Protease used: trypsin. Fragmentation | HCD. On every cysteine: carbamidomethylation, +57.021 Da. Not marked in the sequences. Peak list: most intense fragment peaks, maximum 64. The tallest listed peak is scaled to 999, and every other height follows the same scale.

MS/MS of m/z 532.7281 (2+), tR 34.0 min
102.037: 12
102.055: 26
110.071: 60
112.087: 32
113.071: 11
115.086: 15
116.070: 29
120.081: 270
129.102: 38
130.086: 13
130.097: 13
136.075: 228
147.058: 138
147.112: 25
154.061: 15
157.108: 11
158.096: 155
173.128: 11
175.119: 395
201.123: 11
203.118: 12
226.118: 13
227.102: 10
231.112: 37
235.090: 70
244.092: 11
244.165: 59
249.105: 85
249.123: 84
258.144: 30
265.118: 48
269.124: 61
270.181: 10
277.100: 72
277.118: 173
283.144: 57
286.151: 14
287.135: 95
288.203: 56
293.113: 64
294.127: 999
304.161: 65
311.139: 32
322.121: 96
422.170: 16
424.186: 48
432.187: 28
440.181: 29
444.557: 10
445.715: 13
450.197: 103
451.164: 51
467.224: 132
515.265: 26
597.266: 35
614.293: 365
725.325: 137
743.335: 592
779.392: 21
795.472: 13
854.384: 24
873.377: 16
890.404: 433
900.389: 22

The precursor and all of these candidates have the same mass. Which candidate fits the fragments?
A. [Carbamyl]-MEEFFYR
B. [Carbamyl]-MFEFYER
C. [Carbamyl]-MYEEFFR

B, i.e. [Carbamyl]-MFEFYER. Series b and y, matched ions: 3 for A, 8 for B and 3 for C.

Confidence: 0.99
Fragment ions: 175.119: y1 | 304.161: y2 | 467.224: y3 | 614.293: y4 | 743.335: y5 | 890.404: y6 | 322.121: b2 | 451.164: b3 | 157.108: y1-H2O | 286.151: y2-H2O | 287.135: y2-NH3 | 450.197: y3-NH3 | 597.266: y4-NH3 | 725.325: y5-H2O | 873.377: y6-NH3 | 147.058: a1 | 294.127: a2 | 249.123: internal FE-CO | 265.118: internal YE-CO | 277.118: internal FE | 283.144: internal FY-CO | 293.113: internal YE | 311.139: internal FY | 422.170: internal EFY-H2O | 424.186: internal FEF | 440.181: internal EFY | 102.055: imm. E | 112.087: imm. R-NH3 | 120.081: imm. F | 136.075: imm. Y